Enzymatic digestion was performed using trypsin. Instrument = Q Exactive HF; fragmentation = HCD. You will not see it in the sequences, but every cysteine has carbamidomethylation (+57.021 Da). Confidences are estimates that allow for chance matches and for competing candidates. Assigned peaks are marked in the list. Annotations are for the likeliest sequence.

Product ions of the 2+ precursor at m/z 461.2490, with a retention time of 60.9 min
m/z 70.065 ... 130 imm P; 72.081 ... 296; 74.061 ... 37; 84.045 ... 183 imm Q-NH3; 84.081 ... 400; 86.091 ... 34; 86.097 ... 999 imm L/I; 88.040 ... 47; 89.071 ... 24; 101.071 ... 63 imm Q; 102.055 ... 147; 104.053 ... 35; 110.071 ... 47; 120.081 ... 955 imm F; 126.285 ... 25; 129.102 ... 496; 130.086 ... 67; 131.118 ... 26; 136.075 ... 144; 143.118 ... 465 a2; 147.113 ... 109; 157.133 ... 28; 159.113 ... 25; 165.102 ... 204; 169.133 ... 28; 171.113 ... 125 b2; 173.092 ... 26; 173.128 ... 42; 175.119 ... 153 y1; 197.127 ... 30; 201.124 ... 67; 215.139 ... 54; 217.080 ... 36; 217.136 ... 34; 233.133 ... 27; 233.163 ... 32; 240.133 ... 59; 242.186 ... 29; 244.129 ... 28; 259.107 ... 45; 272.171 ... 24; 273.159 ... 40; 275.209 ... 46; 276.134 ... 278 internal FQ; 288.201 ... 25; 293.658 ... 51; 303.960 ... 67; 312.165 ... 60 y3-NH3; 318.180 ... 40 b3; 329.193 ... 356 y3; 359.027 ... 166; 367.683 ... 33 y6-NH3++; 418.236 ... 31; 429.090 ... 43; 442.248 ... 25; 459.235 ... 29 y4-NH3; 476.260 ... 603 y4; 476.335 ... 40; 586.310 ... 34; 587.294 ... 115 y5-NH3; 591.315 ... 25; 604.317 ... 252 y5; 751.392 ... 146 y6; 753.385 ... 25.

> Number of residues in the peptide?
8 residues.

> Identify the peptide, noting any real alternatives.
1) GLFQFPGR	almost certain, 99%

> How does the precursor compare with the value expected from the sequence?
m/z calculated: 461.2507. Resulting error: -3.7 ppm.